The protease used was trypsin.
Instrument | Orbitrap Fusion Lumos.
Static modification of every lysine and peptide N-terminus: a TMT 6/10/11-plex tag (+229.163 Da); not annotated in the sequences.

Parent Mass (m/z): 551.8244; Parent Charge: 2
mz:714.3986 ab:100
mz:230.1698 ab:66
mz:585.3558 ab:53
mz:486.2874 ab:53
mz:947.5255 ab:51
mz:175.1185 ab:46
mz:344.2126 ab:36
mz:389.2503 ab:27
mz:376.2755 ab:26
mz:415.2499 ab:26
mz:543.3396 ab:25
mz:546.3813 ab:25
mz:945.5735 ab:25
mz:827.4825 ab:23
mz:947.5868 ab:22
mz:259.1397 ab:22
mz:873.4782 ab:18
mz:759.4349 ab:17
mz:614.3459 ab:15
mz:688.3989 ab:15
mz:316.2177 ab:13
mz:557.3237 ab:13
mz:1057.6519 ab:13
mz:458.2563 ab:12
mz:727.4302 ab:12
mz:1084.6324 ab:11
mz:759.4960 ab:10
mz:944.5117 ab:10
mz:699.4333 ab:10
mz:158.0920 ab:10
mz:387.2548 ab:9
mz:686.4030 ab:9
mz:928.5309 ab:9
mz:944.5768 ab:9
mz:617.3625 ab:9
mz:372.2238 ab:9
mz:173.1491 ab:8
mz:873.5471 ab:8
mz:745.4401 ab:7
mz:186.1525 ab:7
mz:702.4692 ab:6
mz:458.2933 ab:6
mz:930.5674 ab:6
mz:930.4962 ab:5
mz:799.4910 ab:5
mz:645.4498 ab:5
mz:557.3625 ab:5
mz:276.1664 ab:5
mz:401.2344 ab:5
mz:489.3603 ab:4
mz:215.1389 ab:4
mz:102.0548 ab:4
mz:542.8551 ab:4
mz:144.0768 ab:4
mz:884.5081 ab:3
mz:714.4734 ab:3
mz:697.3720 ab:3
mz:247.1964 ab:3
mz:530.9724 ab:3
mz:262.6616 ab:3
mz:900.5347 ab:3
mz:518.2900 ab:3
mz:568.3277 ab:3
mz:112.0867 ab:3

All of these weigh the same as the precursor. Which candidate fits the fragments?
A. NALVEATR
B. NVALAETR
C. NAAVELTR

Answer: C, NAAVELTR. b and y ions with a match: 8 for A, 6 for B and 14 for C.

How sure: 0.99
Matched peaks: 714.3986 (b_5), 230.1698 (whole tag), 585.3558 (b_4), 486.2874 (b_3), 175.1185 (y_1), 344.2126 (b_1), 389.2503 (y_3), 415.2499 (b_2), 827.4825 (b_6), 259.1397 (y_2-NH3), 759.4349 (y_7), 688.3989 (y_6), 316.2177 (a_1), 158.0920 (y_1-NH3), 387.2548 (a_2), 686.4030 (a_5), 928.5309 (b_7), 617.3625 (y_5), 372.2238 (y_3-NH3), 458.2933 (a_3), 799.4910 (a_6), 557.3625 (a_4), 276.1664 (y_2), 215.1389 (int. LT), 102.0548 (imm. E), 697.3720 (b_5-NH3), 900.5347 (a_7), 518.2900 (y_4), 568.3277 (b_4-NH3), 112.0867 (imm. R-NH3)